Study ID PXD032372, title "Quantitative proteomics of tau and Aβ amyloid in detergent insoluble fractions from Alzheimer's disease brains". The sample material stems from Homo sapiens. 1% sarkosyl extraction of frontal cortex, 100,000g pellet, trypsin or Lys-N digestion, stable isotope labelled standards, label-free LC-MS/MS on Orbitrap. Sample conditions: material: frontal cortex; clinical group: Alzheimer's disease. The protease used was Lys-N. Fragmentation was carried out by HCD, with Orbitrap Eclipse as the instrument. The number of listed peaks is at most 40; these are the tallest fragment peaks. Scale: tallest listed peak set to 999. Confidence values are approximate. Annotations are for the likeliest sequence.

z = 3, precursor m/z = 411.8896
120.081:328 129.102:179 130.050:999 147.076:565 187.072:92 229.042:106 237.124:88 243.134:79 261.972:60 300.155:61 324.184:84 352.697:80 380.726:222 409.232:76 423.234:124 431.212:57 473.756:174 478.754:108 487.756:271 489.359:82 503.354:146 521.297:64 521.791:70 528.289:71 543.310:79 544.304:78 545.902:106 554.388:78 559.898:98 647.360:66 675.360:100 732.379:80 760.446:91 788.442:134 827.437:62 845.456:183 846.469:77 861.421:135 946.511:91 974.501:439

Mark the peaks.
y_1 +Q = 147.076, b_4 = 528.289, b_5 +F = 675.360, b_6 +L = 788.442, b_7 +G = 845.456, b_7(2+) = 423.234, b_8 +E = 974.501, b_8(2+) = 487.756, b_9(2+) +L = 544.304, y_1-17 = 130.050, y_2-17 = 243.134, b_8-18(2+) = 478.754, a_5 = 647.360, a_6 = 760.446, a_8 = 946.511, GE internal = 187.072, LGE internal = 300.155, imm. F = 120.081

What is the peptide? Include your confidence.
* KRNEFLGELQ - 0.99

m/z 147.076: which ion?
Ion: y_1. m/z: 147.076. Corresponds to the last residue (Q), charge 1+.

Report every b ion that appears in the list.
b4, b5, b6, b7, b8 and b9.